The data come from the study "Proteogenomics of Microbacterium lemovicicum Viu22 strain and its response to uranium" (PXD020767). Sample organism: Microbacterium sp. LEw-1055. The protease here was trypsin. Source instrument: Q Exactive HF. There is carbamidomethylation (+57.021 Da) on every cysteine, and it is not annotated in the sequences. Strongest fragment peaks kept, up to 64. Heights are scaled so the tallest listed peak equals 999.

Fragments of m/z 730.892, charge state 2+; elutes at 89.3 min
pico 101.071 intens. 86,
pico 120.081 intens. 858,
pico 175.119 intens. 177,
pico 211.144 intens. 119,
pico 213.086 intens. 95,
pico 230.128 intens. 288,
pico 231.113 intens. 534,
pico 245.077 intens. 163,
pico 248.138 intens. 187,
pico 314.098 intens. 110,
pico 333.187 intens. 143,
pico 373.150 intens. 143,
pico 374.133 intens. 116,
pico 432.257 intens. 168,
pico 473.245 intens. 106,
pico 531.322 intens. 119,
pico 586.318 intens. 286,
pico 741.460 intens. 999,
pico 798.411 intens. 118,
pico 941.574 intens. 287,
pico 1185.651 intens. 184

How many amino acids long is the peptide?
Residues: 13.

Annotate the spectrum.
101.071: a1, 120.081: imm(F), 175.119: y1, 211.144: int LP, 245.077: int DE, 248.138: a2, 333.187: y3, 373.150: b3-H2O, 374.133: b3-NH3, 432.257: y4, 531.322: y5, 741.460: y7, 941.574: y9, 1185.651: y11

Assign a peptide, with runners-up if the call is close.
QFDESLPLVVTGR
Match probability: 0.99

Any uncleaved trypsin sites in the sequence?
Zero.

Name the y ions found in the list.
y1, y3, y4, y5, y7, y9 and y11.

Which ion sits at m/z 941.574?
m/z 941.574 is assigned as y9, that is, the last 9 residues (SLPLVVTGR), charge 1+.